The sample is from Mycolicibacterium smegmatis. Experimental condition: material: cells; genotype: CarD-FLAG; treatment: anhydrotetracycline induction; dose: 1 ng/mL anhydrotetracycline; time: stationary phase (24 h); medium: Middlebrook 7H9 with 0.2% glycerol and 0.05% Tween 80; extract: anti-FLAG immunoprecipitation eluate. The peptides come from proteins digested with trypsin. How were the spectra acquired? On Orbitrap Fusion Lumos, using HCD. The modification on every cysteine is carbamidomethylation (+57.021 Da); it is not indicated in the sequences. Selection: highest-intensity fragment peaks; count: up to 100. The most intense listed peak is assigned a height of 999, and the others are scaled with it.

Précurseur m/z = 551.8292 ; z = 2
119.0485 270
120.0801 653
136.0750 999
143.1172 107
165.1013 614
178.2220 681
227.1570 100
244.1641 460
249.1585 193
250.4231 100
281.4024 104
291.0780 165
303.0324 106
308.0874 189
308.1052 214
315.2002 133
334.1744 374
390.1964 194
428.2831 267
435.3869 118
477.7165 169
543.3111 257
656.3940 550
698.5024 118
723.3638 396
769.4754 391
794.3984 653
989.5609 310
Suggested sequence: LGYLLDLAPK (secure)
PTMs: none
Molecular formula: C53H87N11O14
Calculated monoisotopic mass: 1101.6434 Da
Cleavages seen: 7 of 9
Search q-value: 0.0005
Protein: DNA-directed RNA polymerase subunit beta' (rpoC, A0QS66)
Taxon: Mycolicibacterium smegmatis
Ion assignments: 136.08 = immonium Y | 143.12 = a2 | 244.16 = y2 | 315.20 = y3 | 334.17 = b3 | 428.28 = y4 | 543.31 = y5 | 656.39 = y6 | 769.48 = y7 | 989.56 = y9